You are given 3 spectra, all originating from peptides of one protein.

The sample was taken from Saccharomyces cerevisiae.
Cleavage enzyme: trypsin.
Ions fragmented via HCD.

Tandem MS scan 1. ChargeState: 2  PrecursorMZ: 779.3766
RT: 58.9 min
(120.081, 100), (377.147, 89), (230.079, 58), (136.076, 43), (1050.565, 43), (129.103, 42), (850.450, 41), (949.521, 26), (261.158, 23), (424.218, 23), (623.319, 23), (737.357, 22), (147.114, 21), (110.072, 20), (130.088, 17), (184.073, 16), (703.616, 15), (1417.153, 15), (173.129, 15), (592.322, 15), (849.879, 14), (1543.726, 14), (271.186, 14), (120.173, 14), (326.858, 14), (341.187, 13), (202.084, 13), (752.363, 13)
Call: NDFMTVLNAQYNK (99%)
Annotated peaks:
120.08,Imm-F
129.10,y1-H2O
130.09,y1-NH3
136.08,Imm-Y
147.11,y1
202.08,a2
230.08,b2
261.16,y2
377.15,b3
424.22,y3
623.32,y5
737.36,y6
850.45,y7
949.52,y8
1050.57,y9

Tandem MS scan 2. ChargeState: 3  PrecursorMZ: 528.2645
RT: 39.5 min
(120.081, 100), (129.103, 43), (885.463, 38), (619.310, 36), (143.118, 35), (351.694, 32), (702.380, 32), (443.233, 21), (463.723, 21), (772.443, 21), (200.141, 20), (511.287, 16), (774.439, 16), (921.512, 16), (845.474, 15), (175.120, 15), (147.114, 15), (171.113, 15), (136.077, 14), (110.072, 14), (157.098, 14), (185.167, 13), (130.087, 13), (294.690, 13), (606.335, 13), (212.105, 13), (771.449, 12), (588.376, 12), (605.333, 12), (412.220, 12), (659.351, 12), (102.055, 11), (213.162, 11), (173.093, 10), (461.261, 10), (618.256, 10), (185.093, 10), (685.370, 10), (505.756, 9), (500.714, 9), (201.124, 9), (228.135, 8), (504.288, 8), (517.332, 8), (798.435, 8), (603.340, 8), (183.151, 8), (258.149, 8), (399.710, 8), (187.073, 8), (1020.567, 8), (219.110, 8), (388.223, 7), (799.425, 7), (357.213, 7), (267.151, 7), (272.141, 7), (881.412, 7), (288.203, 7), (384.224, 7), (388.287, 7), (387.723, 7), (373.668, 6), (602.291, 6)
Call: KDLFDFDPNDKTK (99%)
Annotated peaks:
120.08,Imm-F
129.10,y1-H2O
130.09,y1-NH3
147.11,y1
351.69,y6^2
357.21,b3
504.29,b4
602.29,b5-NH3
605.33,y5
619.31,b5
702.38,y6
881.41,b7

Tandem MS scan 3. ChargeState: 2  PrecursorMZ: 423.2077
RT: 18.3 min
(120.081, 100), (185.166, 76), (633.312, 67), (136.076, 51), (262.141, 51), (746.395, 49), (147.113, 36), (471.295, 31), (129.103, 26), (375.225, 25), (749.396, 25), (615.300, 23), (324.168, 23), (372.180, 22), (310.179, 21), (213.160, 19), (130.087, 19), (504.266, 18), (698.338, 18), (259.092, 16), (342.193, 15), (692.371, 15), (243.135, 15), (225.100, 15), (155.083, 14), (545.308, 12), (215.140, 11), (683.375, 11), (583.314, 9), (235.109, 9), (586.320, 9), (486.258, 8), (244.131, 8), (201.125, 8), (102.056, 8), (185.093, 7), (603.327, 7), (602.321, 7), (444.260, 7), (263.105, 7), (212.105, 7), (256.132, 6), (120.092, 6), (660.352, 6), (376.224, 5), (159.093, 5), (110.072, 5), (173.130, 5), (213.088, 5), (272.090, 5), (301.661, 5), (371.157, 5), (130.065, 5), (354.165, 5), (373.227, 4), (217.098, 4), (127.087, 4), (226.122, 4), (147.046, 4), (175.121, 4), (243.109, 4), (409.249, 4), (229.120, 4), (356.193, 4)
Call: FDSSVYK (95%)
Annotated peaks:
120.08,Imm-F
129.10,y1-H2O
130.09,y1-NH3
136.08,Imm-Y
147.11,y1
235.11,a2
263.11,b2
310.18,y2
409.25,y3
583.31,y5
698.34,y6

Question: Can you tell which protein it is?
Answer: Mitochondrial aspartate-glutamate transporter AGC1 (AGC1, Q12482).

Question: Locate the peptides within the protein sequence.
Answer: NDFMTVLNAQYNK (359-371), KDLFDFDPNDKTK (709-721), FDSSVYK (885-891).

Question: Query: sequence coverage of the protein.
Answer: Coverage: 33 of 902 residues, 4%.